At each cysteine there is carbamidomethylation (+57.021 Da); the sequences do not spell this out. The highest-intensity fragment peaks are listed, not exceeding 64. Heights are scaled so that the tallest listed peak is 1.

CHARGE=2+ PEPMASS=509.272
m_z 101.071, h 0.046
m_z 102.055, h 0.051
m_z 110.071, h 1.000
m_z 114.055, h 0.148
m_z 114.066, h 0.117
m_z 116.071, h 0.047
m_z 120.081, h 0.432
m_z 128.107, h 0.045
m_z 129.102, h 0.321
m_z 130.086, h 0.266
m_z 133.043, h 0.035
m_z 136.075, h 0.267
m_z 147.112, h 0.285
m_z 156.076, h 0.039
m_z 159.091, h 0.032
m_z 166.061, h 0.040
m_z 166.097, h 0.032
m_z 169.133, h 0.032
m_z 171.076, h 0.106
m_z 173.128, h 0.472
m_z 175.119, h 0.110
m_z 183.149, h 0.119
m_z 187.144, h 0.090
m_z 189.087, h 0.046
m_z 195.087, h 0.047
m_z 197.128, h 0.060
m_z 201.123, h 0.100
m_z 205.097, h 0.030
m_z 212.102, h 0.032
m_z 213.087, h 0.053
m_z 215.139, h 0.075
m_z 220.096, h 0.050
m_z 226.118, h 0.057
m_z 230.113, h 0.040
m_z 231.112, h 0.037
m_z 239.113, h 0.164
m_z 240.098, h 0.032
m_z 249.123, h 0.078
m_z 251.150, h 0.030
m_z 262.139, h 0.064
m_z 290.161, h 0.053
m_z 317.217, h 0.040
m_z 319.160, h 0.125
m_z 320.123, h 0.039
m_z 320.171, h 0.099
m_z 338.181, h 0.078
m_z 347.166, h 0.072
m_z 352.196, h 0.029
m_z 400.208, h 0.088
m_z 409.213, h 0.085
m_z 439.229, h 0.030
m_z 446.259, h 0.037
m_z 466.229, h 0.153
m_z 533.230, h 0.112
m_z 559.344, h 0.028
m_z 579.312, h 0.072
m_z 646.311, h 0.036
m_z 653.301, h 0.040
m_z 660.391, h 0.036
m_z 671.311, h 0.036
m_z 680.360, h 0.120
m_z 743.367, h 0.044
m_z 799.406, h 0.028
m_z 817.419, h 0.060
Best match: SIHTLFGDK
Estimated confidence: tentative, 50%
Lower-ranked matches: SLHTLFGDK [tentative, 50%]
Mass alone cannot separate the I and L versions.
Peaks accounted for (best match): 147.112 y1, 262.139 y2, 319.160 y3, 466.229 y4, 579.312 y5, 290.161 y5^2, 680.360 y6, 817.419 y7, 409.213 y7^2, 201.123 b2, 338.181 b3, 439.229 b4, 129.102 y1-H2O, 130.086 y1-NH3, 799.406 y7-H2O, 400.208 y7-H2O^2, 320.171 b3-H2O, 173.128 a2, 187.144 int TL-CO, 197.128 int TL-H2O, 205.097 int FG, 215.139 int TL, 239.113 int HT, 251.150 int IH, 320.123 int FGD, 352.196 int IHT, 110.071 immonium H, 120.081 immonium F

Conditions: Species of origin: Rattus norvegicus. The sample: method: nanoLC-MS/MS, data-dependent acquisition, label-free. Proteolysis: trypsin.